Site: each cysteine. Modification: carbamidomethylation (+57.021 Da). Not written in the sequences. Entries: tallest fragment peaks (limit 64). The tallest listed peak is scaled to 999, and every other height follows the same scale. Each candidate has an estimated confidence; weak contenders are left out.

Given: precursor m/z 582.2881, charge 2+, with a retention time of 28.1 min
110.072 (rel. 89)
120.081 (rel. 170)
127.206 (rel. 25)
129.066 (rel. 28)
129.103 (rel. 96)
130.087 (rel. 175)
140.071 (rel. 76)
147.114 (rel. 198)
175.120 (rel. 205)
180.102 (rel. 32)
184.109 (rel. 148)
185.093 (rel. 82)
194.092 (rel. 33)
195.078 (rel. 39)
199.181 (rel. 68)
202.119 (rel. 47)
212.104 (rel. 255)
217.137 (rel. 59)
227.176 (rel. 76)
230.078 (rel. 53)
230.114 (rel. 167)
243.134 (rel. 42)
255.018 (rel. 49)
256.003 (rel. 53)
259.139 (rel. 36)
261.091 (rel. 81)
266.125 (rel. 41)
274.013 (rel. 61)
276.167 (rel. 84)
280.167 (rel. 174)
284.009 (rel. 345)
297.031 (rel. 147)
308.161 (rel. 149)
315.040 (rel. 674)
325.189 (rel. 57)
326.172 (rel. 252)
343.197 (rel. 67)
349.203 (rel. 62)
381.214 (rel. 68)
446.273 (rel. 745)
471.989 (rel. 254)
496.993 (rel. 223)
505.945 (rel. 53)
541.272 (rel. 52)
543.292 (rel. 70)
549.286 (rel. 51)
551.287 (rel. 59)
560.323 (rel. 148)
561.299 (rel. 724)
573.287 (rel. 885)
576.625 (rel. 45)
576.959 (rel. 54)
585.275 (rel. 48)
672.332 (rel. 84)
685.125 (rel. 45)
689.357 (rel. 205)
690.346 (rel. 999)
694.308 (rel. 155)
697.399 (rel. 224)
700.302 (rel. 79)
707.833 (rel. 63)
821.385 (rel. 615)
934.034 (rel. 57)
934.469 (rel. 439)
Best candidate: QTLMEN[Deamidated]GITR (99%)
Mods: deamidation on N6
Monoisotopic mass: 1162.5652 Da
Precursor error: -3.1 ppm
Bonds covered: 7 of 9
Protein match: Phosphoinositide 3-kinase regulatory subunit 4 (PIK3R4, Q99570)
Protein positions: 554-563
Order taken from the database: Q1-T2, G7-I8
Marked peaks:
  175.120 y1
  276.167 y2
  446.273 y4
  561.299 y5
  690.346 y6
  821.385 y7
  934.469 y8
  230.114 b2
  343.197 b3
  259.139 y2-NH3
  543.292 y5-H2O
  672.332 y6-H2O
  212.104 b2-H2O
  325.189 b3-H2O
  326.172 b3-NH3
  585.275 b5-H2O
  700.302 b6-H2O
  202.119 a2
  573.287 p-H2O++
  261.091 internal-ME

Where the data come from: The sample originates from Homo sapiens. The peptides result from digestion with trypsin. The fragmentation method was HCD.